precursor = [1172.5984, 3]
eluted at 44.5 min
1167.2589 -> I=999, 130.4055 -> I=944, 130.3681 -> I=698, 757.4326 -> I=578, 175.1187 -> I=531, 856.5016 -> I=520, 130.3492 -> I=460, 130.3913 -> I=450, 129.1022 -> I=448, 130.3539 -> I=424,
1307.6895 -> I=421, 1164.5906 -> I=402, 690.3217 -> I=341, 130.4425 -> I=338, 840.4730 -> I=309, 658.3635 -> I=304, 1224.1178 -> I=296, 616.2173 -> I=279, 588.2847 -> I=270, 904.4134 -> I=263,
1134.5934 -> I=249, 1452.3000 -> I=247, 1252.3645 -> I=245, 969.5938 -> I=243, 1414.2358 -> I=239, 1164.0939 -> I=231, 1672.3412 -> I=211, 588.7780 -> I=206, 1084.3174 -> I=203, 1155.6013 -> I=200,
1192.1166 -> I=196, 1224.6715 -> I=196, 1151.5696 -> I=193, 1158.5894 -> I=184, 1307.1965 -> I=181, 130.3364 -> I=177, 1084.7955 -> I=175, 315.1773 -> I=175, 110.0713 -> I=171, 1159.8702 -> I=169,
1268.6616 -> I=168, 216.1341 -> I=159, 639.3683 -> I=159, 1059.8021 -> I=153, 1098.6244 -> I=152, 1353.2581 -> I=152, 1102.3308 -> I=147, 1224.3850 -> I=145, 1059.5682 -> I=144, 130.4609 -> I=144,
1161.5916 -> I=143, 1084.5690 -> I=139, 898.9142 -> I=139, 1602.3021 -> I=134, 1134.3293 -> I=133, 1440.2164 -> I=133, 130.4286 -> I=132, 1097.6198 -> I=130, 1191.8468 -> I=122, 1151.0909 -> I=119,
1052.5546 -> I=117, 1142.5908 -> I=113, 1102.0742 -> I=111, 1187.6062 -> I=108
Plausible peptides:
#1 ASRPYDVDRDGFVMGEGAGVVILETLEHAQKR (0.90)
Molecular formula: C152H243N45O49S
Intensity explained: 11%
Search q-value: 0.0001
Protein match: 3-oxoacyl-[acyl-carrier-protein] synthase 2 (Amuc_1327, B2UKM8)
Position in protein: 220-251
Organism: Akkermansia muciniphila
Order not fixed by the main ion series: A1-R3, P4-D6, V7-D8, R9-I22, L23-E27, H28-K31
Ions assigned: H immonium 110.0713, y1 175.1187, b3 315.1773, y5 639.3683, b6 690.3217, b8 904.4134, y10 1224.6715

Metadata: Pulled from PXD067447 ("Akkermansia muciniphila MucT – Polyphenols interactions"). The sample was taken from Akkermansia muciniphila ATCC BAA-835. Conditions of this sample: strain: MucT (ATCC BAA-835); material: cells; medium: basal medium; treatment: vehicle control; time: 21 h. The protease here was trypsin. The instrument in this experiment was Orbitrap Exploris 480; ions were fragmented by HCD.